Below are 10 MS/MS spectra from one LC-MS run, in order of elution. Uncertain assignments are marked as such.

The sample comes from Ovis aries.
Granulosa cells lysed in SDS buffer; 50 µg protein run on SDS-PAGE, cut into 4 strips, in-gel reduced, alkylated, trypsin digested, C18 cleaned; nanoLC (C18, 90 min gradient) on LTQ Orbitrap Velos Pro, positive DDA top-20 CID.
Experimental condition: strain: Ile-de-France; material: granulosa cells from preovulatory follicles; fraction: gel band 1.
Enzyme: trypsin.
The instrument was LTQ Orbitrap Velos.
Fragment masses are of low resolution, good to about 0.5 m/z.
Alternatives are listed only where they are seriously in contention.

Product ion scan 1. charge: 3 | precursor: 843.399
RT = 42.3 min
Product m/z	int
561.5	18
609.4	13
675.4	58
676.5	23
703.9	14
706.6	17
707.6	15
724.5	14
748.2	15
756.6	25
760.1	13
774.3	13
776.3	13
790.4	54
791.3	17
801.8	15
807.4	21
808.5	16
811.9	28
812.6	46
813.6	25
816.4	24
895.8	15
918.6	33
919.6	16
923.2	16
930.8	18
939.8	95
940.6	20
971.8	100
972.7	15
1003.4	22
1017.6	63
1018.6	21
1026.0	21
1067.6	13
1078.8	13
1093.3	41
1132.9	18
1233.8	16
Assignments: no ion series assigned
Peptide: no confident match

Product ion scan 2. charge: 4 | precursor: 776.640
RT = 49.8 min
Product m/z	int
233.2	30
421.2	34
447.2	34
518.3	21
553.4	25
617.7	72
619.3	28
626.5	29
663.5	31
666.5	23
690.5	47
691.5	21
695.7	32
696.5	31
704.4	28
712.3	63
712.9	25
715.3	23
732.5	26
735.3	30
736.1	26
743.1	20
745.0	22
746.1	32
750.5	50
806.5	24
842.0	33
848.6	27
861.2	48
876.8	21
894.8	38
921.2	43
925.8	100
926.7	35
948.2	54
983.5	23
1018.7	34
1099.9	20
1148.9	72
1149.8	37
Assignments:
553.4  y4
666.5  y5
925.8  y17^2
617.7  y17^3
1018.7  y19^2
1099.9  y20^2
1148.9  y21^2
842.0  y24^3
894.8  y26^3
948.2  y27^3
421.2  b3
735.3  b7
806.5  b8
732.5  b14^2
233.2  a2
876.8  y16^2 or y7
Peptide: FLC(+57.02)TGGVAPYADPNTC(+57.02)KGDSGGPLIIHKR picked at isotope +2
Reliability: 85%

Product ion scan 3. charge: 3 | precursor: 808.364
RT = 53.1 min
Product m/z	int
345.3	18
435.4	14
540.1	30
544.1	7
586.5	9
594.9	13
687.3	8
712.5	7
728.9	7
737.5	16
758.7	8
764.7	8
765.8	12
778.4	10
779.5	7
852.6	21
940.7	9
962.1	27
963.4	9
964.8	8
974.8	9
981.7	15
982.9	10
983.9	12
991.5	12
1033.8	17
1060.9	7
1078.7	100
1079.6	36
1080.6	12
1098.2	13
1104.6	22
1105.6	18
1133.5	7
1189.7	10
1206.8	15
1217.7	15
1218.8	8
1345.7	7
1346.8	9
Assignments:
435.4  y3
737.5  y6
852.6  y7
981.7  y8
1078.7  y9
540.1  y9^2
1206.8  y10
1033.8  y17^2
1098.2  y18^2
991.5  b9
1104.6  b10
1217.7  b11
1345.7  b12
544.1  b10-18^2
1189.7  y10-17 or a11
1079.6  y9+i
1105.6  b10+i
1218.8  b11+i
Peptide: NGGETSEMYLIQPEDSSKPYR with a sodium ion in place of a proton (+21.982 Da) (unlocalised)
Reliability: 90%

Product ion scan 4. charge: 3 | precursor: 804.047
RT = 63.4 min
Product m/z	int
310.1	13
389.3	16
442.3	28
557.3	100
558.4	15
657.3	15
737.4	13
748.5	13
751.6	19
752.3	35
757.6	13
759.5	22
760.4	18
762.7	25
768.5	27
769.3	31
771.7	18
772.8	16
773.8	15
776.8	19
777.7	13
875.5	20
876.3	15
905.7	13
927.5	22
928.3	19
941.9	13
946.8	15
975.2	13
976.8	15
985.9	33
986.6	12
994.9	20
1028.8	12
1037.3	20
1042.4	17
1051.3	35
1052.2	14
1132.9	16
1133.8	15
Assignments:
310.1  y2
657.3  y5
875.5  y7
752.3  y13^2
927.5  y16^2
442.3  b4
557.3  b5
768.5  b14^2
994.9  b18^2
1051.3  b19^2
1132.9  b20^2
759.5  b14-18^2
941.9  b17-18^2
985.9  b18-18^2 or b18-17^2
558.4  b5+i
Peptide: ARVDDHTLTSSNTDFAFSLYK + a sodium ion in place of a proton (+21.982 Da) (site open)
Reliability: 40%

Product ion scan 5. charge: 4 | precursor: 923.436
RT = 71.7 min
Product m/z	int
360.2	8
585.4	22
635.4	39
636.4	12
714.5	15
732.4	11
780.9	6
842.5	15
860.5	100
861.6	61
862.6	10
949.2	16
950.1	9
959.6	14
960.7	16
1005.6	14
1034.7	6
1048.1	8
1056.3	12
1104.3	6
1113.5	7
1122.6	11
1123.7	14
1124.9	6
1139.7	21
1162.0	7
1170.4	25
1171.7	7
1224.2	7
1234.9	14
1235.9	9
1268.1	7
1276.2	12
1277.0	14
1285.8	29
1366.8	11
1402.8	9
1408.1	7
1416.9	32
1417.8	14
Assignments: no ion series assigned
Peptide: unknown

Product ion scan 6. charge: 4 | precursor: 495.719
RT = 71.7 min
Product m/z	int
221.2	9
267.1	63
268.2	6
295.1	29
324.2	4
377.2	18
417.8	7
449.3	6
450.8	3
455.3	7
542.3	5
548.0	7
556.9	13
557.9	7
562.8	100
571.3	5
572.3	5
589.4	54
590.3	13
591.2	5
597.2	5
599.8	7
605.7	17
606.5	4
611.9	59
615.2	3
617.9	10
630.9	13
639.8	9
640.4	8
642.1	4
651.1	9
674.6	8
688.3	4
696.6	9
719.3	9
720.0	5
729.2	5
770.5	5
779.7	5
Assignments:
377.2  y3
651.1  y11^2
719.3  y12^2
562.8  y14^3
611.9  y15^3
295.1  b2
639.8  b10^2
696.6  b11^2
571.3  y5-18
630.9  b10-18^2
267.1  a2
589.4  y5 or b9^2
Peptide: FFTFHADIC(+57.02)TLPDTEK with a calcium ion in place of two protons (+37.947 Da); the site is not settled
Reliability: 90%

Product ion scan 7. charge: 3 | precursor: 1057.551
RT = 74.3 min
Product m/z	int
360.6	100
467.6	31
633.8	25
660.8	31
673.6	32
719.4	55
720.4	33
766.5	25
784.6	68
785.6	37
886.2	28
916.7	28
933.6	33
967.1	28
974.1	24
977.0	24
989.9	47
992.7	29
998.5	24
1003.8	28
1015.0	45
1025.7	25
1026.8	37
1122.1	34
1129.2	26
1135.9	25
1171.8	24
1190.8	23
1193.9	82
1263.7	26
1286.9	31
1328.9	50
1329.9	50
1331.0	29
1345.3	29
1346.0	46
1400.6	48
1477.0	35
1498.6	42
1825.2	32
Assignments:
719.4  y5
360.6  y5^2
933.6  y7
467.6  y7^2
1135.9  y9
1346.0  y11
673.6  y11^2
1193.9  y22^2
886.2  y24^3
784.6  b7
1025.7  b10
1825.2  b18
1498.6  b28^2
916.7  y7-17
766.5  b7-18
1263.7  b13-17
720.4  y5+i
785.6  b7+i
Peptide: ESAQVLRPGSPASLTC(+57.02)VAPLSDVDFQLRR picked at isotope +1
Reliability: 80%

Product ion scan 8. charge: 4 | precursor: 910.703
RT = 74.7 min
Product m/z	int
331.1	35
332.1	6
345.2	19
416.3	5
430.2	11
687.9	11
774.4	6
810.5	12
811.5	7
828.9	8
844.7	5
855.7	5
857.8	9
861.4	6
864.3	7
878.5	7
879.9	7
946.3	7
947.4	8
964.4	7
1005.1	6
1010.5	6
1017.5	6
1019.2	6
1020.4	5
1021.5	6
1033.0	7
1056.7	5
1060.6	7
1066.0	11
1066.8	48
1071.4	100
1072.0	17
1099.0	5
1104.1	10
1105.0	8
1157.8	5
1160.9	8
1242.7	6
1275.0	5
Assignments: no ion series assigned
Peptide: no peptide assigned

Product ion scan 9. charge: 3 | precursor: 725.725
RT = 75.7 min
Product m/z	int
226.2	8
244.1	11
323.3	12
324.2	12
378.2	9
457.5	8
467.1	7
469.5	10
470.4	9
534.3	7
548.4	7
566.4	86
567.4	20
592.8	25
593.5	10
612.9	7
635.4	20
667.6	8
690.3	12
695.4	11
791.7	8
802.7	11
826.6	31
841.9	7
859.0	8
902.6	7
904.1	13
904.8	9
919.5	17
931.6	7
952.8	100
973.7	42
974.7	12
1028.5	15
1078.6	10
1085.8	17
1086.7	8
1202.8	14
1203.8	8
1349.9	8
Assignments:
469.5  y4
566.4  y5
826.6  y7
973.7  y8
904.1  y17^2
952.8  y18^2
635.4  y18^3
919.5  b9
1202.8  b12
1349.9  b13
902.6  b17^2
548.4  y5-18
695.4  y6-18
592.8  b12-18^2
244.1  y2 or a2
567.4  y5+i
974.7  y8+i
1203.8  b12+i
Peptide: C(+71.04)PPPELPGGPSVFIFPPKPK
Reliability: 40%

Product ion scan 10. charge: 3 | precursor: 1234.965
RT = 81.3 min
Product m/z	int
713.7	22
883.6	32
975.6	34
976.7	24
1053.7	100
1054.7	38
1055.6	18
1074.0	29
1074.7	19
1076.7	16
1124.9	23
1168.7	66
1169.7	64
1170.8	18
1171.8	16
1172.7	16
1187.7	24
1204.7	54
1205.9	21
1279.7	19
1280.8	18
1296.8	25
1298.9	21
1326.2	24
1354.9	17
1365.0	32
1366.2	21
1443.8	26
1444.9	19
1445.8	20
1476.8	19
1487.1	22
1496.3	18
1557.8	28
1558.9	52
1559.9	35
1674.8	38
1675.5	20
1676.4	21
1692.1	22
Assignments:
883.6  y8
1053.7  y10
1168.7  y11
1296.8  y12
1443.8  y13
1557.8  y14
1365.0  y24^2
1674.8  y29^2
713.7  b6
1076.7  b9
1074.0  b18^2
1326.2  b22^2
1279.7  y12-17
1487.1  y26-18^2
1187.7  b10-17
1054.7  y10+i
1280.8  y12-17+i
1444.9  y13+i
Peptide: LNKPFIFDTKPLIVQYEVNFQN(+0.98)GIEC(+57.02)GGAYVK
Reliability: 85%